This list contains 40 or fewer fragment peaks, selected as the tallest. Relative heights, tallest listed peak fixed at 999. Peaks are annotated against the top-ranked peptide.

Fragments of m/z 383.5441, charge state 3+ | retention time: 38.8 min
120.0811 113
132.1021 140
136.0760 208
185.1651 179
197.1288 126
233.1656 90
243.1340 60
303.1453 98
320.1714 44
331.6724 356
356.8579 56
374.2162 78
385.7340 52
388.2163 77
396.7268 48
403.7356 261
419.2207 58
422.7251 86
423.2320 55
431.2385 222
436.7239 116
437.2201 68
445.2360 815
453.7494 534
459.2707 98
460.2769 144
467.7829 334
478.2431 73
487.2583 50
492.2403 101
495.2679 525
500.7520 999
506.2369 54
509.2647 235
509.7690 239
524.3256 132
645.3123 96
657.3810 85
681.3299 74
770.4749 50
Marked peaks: 132.10 [y1]; 136.08 [Imm-Y]; 243.13 [y2-NH3]; 303.15 [b2-NH3]; 320.17 [b2]; 331.67 [b5++]; 388.22 [b6++]; 436.72 [b7-NH3++]; 445.24 [b7++]; 478.24 [a4]; 500.75 [b8-NH3++]; 506.24 [b4]; 509.26 [b8++]; 509.77 [b8++ iso1]; 645.31 [b5-NH3]
Candidates, best first:
- YRGERINQL (confidence 0.99)
PTMs: none
Calculated monoisotopic mass: 1147.6098 Da
Precursor error: +0.6 ppm
Intensity explained: 50%
Cleavages seen: 6 of 8
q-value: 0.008
Species: Homo sapiens
Measured neutral mass: 1147.610 Da

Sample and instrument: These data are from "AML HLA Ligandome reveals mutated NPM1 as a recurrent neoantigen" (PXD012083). The biological source of the sample is Homo sapiens. Conditions of this sample: clinical group: acute myeloid leukemia; extract: HLA-bound peptides (immunoprecipitation). Undigested sample; no protease applied. How were the ions fragmented? By HCD.